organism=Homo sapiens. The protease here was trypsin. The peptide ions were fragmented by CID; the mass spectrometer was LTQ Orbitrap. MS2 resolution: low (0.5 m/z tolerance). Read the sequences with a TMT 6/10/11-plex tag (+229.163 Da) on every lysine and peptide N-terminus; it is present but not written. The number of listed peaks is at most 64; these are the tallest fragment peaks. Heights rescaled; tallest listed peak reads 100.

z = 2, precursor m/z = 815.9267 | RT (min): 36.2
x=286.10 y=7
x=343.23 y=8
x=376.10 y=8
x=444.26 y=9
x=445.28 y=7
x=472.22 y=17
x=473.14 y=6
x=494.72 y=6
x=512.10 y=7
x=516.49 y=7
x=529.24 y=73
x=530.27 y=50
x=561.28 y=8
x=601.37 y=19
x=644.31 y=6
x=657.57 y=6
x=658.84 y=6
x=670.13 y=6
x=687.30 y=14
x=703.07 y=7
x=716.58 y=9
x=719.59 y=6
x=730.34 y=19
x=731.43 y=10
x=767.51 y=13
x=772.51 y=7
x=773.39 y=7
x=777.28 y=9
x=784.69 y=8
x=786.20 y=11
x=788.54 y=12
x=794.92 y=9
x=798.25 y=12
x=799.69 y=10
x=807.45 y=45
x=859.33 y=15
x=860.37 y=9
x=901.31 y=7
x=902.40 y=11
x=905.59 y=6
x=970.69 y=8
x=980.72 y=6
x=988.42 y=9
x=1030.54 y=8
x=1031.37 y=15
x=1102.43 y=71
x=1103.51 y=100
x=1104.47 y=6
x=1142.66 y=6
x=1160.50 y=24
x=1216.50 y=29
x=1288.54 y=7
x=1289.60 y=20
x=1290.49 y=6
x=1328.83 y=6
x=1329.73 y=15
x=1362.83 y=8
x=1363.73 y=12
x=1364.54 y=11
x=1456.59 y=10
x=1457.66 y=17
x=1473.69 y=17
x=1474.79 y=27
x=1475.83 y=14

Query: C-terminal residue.
Arginine (R)

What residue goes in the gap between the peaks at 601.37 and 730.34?
A difference of 128.97 is observed; it matches glutamate (E), residue mass 129.04.

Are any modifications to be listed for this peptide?
No modification to report.

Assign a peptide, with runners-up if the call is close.
  LEEEEQDILQR | 99%

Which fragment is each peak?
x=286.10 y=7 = y2-NH3
x=343.23 y=8 = b1
x=376.10 y=8 = ?
x=444.26 y=9 = a2
x=445.28 y=7 = ?
x=472.22 y=17 = b2
x=473.14 y=6 = b2 13C
x=494.72 y=6 = ?
x=512.10 y=7 = ?
x=516.49 y=7 = ?
x=529.24 y=73 = y4
x=530.27 y=50 = ?
x=561.28 y=8 = ?
x=601.37 y=19 = b3
x=644.31 y=6 = y5
x=657.57 y=6 = ?
x=658.84 y=6 = ?
x=670.13 y=6 = ?
x=687.30 y=14 = ?
x=703.07 y=7 = ?
x=716.58 y=9 = ?
x=719.59 y=6 = ?
x=730.34 y=19 = b4
x=731.43 y=10 = b4 13C
x=767.51 y=13 = ?
x=772.51 y=7 = y6
x=773.39 y=7 = ?
x=777.28 y=9 = ?
x=784.69 y=8 = ?
x=786.20 y=11 = ?
x=788.54 y=12 = ?
x=794.92 y=9 = ?
x=798.25 y=12 = ?
x=799.69 y=10 = ?
x=807.45 y=45 = ?
x=859.33 y=15 = b5
x=860.37 y=9 = b5 13C
x=901.31 y=7 = y7
x=902.40 y=11 = ?
x=905.59 y=6 = ?
x=970.69 y=8 = ?
x=980.72 y=6 = ?
x=988.42 y=9 = ?
x=1030.54 y=8 = y8
x=1031.37 y=15 = ?
x=1102.43 y=71 = b7
x=1103.51 y=100 = ?
x=1104.47 y=6 = ?
x=1142.66 y=6 = ?
x=1160.50 y=24 = ?
x=1216.50 y=29 = ?
x=1288.54 y=7 = y10
x=1289.60 y=20 = ?
x=1290.49 y=6 = ?
x=1328.83 y=6 = ?
x=1329.73 y=15 = ?
x=1362.83 y=8 = ?
x=1363.73 y=12 = ?
x=1364.54 y=11 = ?
x=1456.59 y=10 = b10
x=1457.66 y=17 = ?
x=1473.69 y=17 = ?
x=1474.79 y=27 = ?
x=1475.83 y=14 = ?

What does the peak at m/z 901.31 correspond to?
The identity of the m/z 901.31 peak is y7: the last 7 residues (EQDILQR), charge 1+.